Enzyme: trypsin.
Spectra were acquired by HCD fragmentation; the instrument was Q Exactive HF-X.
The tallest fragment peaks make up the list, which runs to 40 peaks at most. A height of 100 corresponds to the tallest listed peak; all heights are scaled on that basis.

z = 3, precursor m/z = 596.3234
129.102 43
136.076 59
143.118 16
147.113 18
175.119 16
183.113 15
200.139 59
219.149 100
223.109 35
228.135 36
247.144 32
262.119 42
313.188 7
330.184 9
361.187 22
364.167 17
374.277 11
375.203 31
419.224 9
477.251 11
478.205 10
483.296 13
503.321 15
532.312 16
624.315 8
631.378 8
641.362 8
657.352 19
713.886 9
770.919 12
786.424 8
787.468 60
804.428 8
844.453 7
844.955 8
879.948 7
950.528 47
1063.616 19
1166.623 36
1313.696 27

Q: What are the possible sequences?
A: VFNLFCLYGNIEKVK, probability 99%

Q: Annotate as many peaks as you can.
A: y1 = 147.113; y3 = 374.277; y4 = 503.321; y7 = 787.468; y8 = 950.528; y9 = 1063.616; y9(2+) = 532.312; y10 = 1166.623; y11 = 1313.696; y11(2+) = 657.352; y12(2+) = 713.886; y13(2+) = 770.919; y14(2+) = 844.453; b2 = 247.144; b3 = 361.187; y1-18 = 129.102; a2 = 219.149; internal NL-28 = 200.139; internal NL = 228.135; internal FN = 262.119; internal LFC = 364.167; internal FNL = 375.203; internal LFCL = 477.251; imm. Y = 136.076; y14(2+) 13C = 844.955

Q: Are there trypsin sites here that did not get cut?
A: Yes, 1: after K13.

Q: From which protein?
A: Heterogeneous nuclear ribonucleoprotein L-like (Hnrnpll, Q921F4), residues 401 to 415.